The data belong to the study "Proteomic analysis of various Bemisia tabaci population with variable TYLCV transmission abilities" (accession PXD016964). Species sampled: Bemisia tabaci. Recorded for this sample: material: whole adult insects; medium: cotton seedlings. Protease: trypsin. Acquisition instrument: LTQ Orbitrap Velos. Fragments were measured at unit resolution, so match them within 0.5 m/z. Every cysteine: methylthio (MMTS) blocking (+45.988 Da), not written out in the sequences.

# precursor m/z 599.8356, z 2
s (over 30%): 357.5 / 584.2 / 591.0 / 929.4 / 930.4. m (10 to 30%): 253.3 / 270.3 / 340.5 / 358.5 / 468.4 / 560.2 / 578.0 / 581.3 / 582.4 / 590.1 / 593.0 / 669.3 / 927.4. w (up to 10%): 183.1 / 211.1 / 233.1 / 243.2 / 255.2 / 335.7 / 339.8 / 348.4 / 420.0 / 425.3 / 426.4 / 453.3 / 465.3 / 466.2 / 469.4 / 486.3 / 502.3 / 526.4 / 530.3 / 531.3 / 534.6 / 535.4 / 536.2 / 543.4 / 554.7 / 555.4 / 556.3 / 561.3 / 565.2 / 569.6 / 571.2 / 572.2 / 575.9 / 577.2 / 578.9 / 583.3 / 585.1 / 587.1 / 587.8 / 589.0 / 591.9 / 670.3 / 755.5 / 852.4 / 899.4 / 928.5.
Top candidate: LRPYPQTAPR
Assignment confidence: 98%
Mods: none | Theoretical neutral mass: 1197.6618 Da | Error: -4.3 ppm | Explained intensity: 39% | Bonds covered: 4 of 9 | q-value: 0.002 | Taxon: Bemisia tabaci | Observed mass: 1197.657 Da
Fragment annotation: 253.3 [b2-NH3], 270.3 [b2], 502.3 [a4], 530.3 [b4], 555.4 [y5-NH3], 591.0 [p-H2O^2], 669.3 [y6], 670.3 [y6 iso1], 755.5 [b6], 927.4 [b8], 928.5 [b8 iso1], 929.4 [y8], 930.4 [y8 iso1]